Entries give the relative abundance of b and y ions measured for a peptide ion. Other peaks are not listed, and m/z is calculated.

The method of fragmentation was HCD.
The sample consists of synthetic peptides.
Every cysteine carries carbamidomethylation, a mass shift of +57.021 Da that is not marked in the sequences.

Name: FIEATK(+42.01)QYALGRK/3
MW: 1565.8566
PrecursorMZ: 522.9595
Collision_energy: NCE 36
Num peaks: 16
147.113 15 y1
261.160 24 b2
360.235 39 y3
390.202 3 b3
473.319 36 y4
503.296 29 y8++
544.357 70 y5
553.819 28 y9++
589.338 25 y10++
653.859 40 y11++
707.420 100 y6
710.401 10 y12++
835.478 95 y7
1005.584 30 y8
1106.632 17 y9
1177.669 5 y10

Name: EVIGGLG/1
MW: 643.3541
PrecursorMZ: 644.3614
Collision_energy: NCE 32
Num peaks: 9
189.123 23 y2
229.118 100 b2
246.145 14 y3
303.166 25 y4
342.202 15 b3
399.224 9 b4
416.250 38 y5
456.245 34 b5
569.329 7 b6

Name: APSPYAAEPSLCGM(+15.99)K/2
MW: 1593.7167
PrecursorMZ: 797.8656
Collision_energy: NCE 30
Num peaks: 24
147.113 10 y1
169.097 33 b2
256.129 28 b3
294.148 2 y2
351.170 11 y3
353.182 7 b4
511.200 14 y4
516.245 15 b5
587.282 23 b6
621.778 2 y11++
624.284 2 y5
658.320 14 b7
670.305 61 y12++
711.316 3 y6
713.821 9 y13++
787.362 19 b8
808.369 100 y7
937.412 27 y8
1008.449 44 y9
1079.486 35 y10
1242.549 12 y11
1244.562 3 b12
1339.602 22 y12
1426.634 15 y13

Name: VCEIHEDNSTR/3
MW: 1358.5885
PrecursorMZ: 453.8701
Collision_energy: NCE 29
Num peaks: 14
175.119 8 y1
260.106 7 b2
276.167 2 y2
320.150 1 b5++
363.199 5 y3
429.689 63 y7++
477.242 18 y4
486.231 22 y8++
550.752 11 y9++
592.269 21 y5
630.767 100 y10++
721.311 46 y6
858.370 41 y7
971.454 11 y8

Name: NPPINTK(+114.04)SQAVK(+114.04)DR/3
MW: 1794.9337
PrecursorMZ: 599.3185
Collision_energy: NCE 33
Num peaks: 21
175.119 20 y1
212.103 20 b2
290.146 21 y2
309.156 10 b3
316.180 5 y4++
422.240 9 b4
459.244 5 y7++
532.284 62 y3
580.313 4 y8++
630.836 10 y9++
631.352 70 y4
687.858 10 y10++
702.389 100 y5
744.400 8 y11++
792.926 66 y12++
830.448 31 y6
841.453 25 y13++
917.480 74 y7
1159.618 10 y8
1260.666 9 y9
1374.708 13 y10

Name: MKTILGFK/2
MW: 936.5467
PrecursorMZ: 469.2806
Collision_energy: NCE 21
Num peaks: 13
147.113 7 y1
260.143 53 b2
294.181 3 y2
351.203 11 y3
361.190 6 b3
403.760 28 y7++
464.287 8 y4
474.274 3 b4
577.371 11 y5
587.359 4 b5
678.419 100 y6
791.448 4 b7
806.513 17 y7

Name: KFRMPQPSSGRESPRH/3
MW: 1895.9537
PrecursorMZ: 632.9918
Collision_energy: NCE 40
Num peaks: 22
156.077 100 y1
276.171 3 b2
282.160 3 b4++
330.686 9 b5++
394.715 15 b6++
409.231 4 y3
432.272 18 b3
443.242 3 b7++
486.758 15 b8++
496.263 11 y4
555.276 9 y10++
563.312 7 b4
625.305 6 y5
636.835 8 b11++
667.832 18 y12++
701.356 8 b12++
733.352 15 y13++
744.872 3 b13++
788.424 25 b6
793.399 11 b14++
871.449 3 b15++
972.508 4 b8

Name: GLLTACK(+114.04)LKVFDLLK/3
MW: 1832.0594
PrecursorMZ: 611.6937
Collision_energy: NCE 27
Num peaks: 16
147.113 3 y1
171.113 11 b2
187.144 2 y3++
260.197 2 y2
284.197 7 b3
373.281 3 y3
385.245 4 b4
431.773 1 y7++
609.384 2 y9++
635.376 2 y5
689.400 14 y10++
724.918 38 y11++
734.445 3 y6
775.442 100 y12++
831.984 62 y13++
862.540 2 y7

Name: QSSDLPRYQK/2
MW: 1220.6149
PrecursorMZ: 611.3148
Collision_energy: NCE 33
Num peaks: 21
147.113 18 y1
216.098 15 b2
275.171 2 y2
303.130 3 b3
346.198 7 y5++
402.740 24 y6++
418.157 8 b4
438.235 5 y3
460.253 3 y7++
503.769 7 y8++
531.241 2 b5
538.262 22 b9++
547.285 9 y9++
691.389 100 y5
784.395 1 b7
804.473 41 y6
919.500 14 y7
947.458 3 b8
1006.532 39 y8
1075.517 8 b9
1093.564 19 y9

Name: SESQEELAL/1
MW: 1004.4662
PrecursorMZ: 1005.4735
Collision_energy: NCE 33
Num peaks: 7
203.139 11 y2
217.082 100 b2
304.114 19 b3
432.173 24 b4
561.215 68 b5
690.258 52 b6
803.342 26 b7

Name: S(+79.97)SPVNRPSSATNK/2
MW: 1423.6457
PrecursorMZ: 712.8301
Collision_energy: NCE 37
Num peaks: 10
147.113 54 y1
261.156 89 y2
362.203 34 y3
433.241 17 y4
520.273 10 y5
585.815 100 y11++
704.357 41 y7
974.501 40 y9
1073.570 21 y10
1170.623 13 y11

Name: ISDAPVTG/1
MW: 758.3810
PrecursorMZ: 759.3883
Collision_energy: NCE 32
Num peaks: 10
177.087 16 y2
201.123 11 b2
276.155 6 y3
316.150 42 b3
373.208 100 y4
387.187 19 b4
444.245 6 y5
484.240 21 b5
583.309 7 b6
684.356 2 b7

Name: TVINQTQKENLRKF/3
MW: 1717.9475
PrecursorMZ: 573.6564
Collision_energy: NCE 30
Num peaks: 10
201.123 21 b2
314.207 2 b3
582.330 5 y9++
646.359 6 y10++
703.381 36 y11++
759.923 100 y12++
806.452 3 y6
809.457 5 y13++
934.547 2 y7
1062.605 2 y8